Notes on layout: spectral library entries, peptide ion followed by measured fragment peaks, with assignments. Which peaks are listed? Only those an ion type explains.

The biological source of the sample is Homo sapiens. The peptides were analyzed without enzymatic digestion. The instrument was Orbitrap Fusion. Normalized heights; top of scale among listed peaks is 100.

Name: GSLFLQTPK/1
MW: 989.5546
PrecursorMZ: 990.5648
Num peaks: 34
147.113 22 y1
212.104 21 int. QT-H2O
226.156 24 y2-H2O
230.114 20 int. QT
233.166 34 int. LF-CO
242.150 26 int. LQ
244.166 100 y2
258.145 86 b3
261.160 50 int. LF
325.187 11 int. LQT-H2O
330.182 18 int. SLF-H2O
343.198 26 int. LQT
345.214 72 y3
348.192 10 int. SLF
377.219 60 a4
387.203 27 b4-H2O
389.219 22 int. FLQ
405.214 94 b4
455.263 30 y4-H2O
456.246 27 y4-NH3
473.274 49 y4
490.303 41 a5
500.288 35 b5-H2O
518.298 45 b5
568.346 14 y5-H2O
586.357 36 y5
628.347 18 b6-H2O
646.357 8 b6
729.395 16 b7-H2O
730.380 9 b7-NH3
733.430 23 y6
747.404 25 b7
972.553 41 parent-H2O
973.542 9 parent-NH3
Match confidence: high, 99%